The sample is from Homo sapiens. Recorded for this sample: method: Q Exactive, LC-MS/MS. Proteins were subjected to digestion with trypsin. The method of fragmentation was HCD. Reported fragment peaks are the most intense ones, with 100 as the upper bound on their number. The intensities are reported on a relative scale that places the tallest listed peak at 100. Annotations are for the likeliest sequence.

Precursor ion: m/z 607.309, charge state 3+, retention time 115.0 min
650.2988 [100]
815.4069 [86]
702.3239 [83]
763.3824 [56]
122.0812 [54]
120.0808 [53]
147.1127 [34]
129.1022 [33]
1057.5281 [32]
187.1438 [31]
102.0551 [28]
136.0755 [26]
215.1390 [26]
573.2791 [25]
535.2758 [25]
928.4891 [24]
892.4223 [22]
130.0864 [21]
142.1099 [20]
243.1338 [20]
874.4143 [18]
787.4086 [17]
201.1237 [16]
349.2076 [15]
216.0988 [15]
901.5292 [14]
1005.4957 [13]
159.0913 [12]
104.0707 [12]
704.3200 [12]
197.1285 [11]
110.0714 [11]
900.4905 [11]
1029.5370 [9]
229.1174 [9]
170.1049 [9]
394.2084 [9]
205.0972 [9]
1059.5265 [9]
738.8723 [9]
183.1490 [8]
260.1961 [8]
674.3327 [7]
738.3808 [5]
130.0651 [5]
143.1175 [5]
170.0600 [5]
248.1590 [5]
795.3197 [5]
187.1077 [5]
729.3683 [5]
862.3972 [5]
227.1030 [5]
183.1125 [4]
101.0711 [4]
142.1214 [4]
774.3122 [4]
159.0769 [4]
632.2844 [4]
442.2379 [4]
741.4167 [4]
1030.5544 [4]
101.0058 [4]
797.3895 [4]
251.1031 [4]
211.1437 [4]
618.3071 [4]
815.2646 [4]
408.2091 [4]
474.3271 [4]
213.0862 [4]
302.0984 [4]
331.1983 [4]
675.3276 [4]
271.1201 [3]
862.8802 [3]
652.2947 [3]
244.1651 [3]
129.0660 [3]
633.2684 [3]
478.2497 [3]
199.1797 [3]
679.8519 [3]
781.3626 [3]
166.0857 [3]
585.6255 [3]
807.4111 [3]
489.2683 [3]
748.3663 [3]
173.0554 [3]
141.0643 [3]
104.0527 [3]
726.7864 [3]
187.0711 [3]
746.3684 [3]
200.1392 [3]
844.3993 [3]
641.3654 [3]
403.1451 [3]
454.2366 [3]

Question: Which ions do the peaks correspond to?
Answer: imm. E at 102.0551; imm. M at 104.0527; y1-H2O at 129.1022; y1-NH3 at 130.0864; y1 at 147.1127; internal-GE-CO at 159.0769; internal-GD at 173.0554; internal-GE at 187.0711; b3^2 at 201.1237; internal-EI-CO at 215.1390; internal-IN[Deamidated] at 229.1174; internal-EI at 243.1338; y2 at 248.1590; b2-NH3 at 271.1201; internal-GDE at 302.0984; y3-H2O at 331.1983; y3 at 349.2076; internal-N[Deamidated]GET at 403.1451; b7^2 at 408.2091; internal-RIGD at 442.2379; y4 at 478.2497; y5 at 535.2758; b5 at 573.2791; y6-H2O at 632.2844; y6-NH3 at 633.2684; y6 at 650.2988; a6 at 674.3327; b6 at 702.3239; y7 at 763.3824; a7 at 787.4086; b7-H2O at 797.3895; b7 at 815.4069; y8-H2O at 874.4143; y8 at 892.4223; a8 at 900.4905; b8 at 928.4891; y9 at 1005.4957; a9 at 1029.5370; b9 at 1057.5281

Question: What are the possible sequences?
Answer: MRIGDEILEIN[Deamidated]GETTK 0.99

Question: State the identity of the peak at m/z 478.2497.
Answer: The ion at m/z 478.2497 is y4, corresponding to the last 4 residues (ETTK), charge 1+.

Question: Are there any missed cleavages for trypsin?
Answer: 1; cleavage was missed after R2.

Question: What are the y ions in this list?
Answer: y1, y2, y3, y4, y5, y6, y7, y8 and y9.